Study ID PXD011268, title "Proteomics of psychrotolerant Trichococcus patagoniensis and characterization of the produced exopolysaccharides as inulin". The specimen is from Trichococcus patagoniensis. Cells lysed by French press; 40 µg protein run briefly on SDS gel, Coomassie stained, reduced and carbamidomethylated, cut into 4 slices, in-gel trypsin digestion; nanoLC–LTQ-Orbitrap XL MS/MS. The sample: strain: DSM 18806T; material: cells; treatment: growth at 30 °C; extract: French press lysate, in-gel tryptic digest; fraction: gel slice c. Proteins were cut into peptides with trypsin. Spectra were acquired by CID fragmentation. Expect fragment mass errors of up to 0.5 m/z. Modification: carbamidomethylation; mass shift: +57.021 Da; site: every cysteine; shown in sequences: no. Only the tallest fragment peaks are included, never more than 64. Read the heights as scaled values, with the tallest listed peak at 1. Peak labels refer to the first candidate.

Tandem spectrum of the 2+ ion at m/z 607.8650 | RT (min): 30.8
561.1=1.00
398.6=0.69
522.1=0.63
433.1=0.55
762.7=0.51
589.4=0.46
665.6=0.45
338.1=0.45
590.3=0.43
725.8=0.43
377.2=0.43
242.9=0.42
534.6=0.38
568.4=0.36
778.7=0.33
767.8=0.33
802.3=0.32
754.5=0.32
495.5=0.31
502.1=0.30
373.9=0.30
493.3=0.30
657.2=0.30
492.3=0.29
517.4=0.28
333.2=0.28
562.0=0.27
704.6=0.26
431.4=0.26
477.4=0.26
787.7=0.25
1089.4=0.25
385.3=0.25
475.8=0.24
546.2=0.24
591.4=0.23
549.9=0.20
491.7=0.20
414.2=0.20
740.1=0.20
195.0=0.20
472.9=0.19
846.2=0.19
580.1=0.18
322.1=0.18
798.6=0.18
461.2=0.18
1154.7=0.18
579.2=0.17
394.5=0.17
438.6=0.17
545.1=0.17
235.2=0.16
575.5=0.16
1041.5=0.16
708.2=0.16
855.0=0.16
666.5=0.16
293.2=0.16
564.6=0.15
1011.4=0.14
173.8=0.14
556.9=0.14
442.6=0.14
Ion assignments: 1011.4 b10, 568.4 b5-H2O
Sequence: IM(ox)IIVGPTAVGK [highly likely, 85%] or other [less likely, 15%]
Matched intensity: 3% | Bonds covered: 1 of 11 | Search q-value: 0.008 | From protein: tRNA dimethylallyltransferase (miaA, A0A2T5IKG0) | Species: Trichococcus patagoniensis | Stretches of unproven order: I1-V10, G11-K12